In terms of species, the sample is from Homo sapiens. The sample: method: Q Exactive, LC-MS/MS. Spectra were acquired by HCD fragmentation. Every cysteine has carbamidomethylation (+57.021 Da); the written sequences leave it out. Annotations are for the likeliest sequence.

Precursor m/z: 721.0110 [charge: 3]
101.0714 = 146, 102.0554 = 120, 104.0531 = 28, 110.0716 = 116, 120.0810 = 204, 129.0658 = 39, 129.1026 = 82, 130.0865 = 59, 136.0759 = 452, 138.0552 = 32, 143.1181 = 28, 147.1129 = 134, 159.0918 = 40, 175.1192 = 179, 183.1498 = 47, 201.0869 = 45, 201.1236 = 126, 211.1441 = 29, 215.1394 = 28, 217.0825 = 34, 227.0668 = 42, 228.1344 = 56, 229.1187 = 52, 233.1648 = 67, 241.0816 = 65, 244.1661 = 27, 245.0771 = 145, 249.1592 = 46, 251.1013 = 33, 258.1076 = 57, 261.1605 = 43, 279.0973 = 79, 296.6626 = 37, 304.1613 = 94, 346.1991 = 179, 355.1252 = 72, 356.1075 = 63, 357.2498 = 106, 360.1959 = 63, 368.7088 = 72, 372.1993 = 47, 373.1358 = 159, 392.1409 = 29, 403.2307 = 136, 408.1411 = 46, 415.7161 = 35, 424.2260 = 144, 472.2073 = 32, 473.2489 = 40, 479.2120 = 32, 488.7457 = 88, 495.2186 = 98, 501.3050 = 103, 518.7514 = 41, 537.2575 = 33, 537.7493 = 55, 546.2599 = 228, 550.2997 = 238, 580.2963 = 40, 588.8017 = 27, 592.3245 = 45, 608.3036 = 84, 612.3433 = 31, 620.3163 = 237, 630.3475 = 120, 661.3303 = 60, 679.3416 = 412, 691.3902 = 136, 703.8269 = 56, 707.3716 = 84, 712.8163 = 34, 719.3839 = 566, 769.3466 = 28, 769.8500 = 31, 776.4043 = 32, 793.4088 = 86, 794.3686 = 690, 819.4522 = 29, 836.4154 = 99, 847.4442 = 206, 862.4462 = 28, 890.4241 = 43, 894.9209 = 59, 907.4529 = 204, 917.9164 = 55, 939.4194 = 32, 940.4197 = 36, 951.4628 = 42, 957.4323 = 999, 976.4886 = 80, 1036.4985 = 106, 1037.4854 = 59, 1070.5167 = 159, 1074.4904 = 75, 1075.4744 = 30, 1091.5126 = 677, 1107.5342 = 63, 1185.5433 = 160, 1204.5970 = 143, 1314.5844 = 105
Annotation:
- a2, 101.0714
- imm. E, 102.0554
- imm. F, 120.0810
- b2, 129.0658
- imm. Y, 136.0759
- y1, 175.1192
- DI-28 internal, 201.1236
- ED-28 internal, 217.0825
- ED-18 internal, 227.0668
- VQ internal, 228.1344
- DI internal, 229.1187
- ED internal, 245.0771
- YD-28 internal, 251.1013
- QE internal, 258.1076
- YD internal, 279.0973
- y2, 304.1613
- QED-18 internal, 355.1252
- b7(2+), 360.1959
- b4, 372.1993
- QED internal, 373.1358
- y3, 403.2307
- YDE internal, 408.1411
- b8-17(2+), 415.7161
- b8(2+), 424.2260
- VQED internal, 472.2073
- b5, 473.2489
- b9(2+), 488.7457
- b10-18(2+), 537.2575
- b10-17(2+), 537.7493
- b10(2+), 546.2599
- y4, 550.2997
- a6, 592.3245
- b6, 620.3163
- y5-18, 661.3303
- y5, 679.3416
- a7, 691.3902
- y11-18(2+), 712.8163
- b7, 719.3839
- y6, 794.3686
- a8, 819.4522
- b8, 847.4442
- y7-18, 939.4194
- y7-18 M+1, 940.4197
- y7, 957.4323
- b9, 976.4886
- y17-18(2+), 1036.4985
- y8, 1070.5167
- b10-17, 1074.4904
- b10, 1091.5126
- y9, 1185.5433
- b11, 1204.5970
- y10, 1314.5844
Putative IDs:
- AGSRTFVQEDIYDEFVER (99%)
Elemental formula: C95H141N25O33
Monoisotopic mass: 2160.0124 Da
Cleavages seen: 15 of 17
Protein's organism: Homo sapiens
Neutral mass: 2160.011 Da
Residues whose order the peaks leave open: A1-G2, S3-R4